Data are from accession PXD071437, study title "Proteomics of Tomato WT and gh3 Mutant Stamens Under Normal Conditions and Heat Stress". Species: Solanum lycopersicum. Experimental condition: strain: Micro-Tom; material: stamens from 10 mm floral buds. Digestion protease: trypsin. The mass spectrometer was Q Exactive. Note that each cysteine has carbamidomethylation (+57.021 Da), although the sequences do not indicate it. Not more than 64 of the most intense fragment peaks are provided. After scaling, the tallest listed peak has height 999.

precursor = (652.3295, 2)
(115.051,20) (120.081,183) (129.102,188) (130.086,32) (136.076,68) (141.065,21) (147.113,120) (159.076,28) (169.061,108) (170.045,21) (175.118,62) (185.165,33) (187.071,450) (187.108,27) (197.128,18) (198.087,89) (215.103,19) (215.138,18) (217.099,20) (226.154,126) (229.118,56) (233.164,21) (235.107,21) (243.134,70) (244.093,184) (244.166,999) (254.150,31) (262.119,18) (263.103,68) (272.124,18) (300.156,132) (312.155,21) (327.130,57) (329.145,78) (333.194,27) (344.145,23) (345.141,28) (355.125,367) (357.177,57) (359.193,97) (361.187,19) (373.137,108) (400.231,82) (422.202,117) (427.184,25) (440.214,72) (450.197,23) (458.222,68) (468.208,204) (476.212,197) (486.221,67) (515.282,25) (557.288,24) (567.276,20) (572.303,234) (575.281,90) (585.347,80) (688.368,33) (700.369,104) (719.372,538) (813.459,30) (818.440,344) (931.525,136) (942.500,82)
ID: EGGELVFGGVDPK (secure)
Cleavages seen: 10 of 12; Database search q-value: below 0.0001; Measured neutral mass: 1302.644 Da
Peak identities: y1 at 147.113 | y2 at 244.166 | y3 at 359.193 | y5 at 515.282 | y6 at 572.303 | y7 at 719.372 | y8 at 818.440 | y9 at 931.525 | b2 at 187.071 | b3 at 244.093 | b4 at 373.137 | b5 at 486.221 | y1-H2O at 129.102 | y1-NH3 at 130.086 | y2-H2O at 226.154 | b2-H2O at 169.061 | b4-H2O at 355.125 | b5-H2O at 468.208 | b6-H2O at 567.276 | a2 at 159.076 | a4 at 345.141 | a5 at 458.222 | internal GG at 115.051 | internal VD-CO at 187.108 | internal VD at 215.103 | internal EL-CO at 215.138 | internal EL at 243.134 | internal FGG at 262.119 | internal GVD at 272.124 | internal GEL at 300.156 | internal VDP at 312.155 | internal GGVD at 329.145 | internal GGEL at 357.177 | internal VFGG at 361.187 | imm F at 120.081